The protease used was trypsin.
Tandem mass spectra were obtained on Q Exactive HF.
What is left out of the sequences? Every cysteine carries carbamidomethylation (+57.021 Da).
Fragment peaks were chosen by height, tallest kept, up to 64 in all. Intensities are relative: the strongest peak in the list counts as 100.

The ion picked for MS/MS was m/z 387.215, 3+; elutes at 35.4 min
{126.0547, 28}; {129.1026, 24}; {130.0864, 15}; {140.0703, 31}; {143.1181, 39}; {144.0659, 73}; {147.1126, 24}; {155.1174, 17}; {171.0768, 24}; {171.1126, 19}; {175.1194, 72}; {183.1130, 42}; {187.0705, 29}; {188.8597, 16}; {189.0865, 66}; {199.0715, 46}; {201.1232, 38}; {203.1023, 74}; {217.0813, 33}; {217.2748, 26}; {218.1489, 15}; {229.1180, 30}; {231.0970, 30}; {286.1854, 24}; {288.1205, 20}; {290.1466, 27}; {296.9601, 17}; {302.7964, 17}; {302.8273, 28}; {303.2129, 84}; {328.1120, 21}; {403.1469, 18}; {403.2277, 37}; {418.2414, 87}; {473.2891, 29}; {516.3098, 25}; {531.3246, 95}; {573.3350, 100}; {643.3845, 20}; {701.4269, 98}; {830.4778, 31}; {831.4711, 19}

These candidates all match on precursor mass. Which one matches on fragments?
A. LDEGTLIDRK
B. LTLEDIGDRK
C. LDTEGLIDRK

C

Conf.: 0.99
Assignments:
y1 147.1126
y2 303.2129
y3 418.2414
y4 531.3246
y6 701.4269
y7 830.4778
b2 229.1180
y1-H2O 129.1026
y1-NH3 130.0864
y2-NH3 286.1854
a2 201.1232
internal-TEG 288.1205
internal-DTEG 403.1469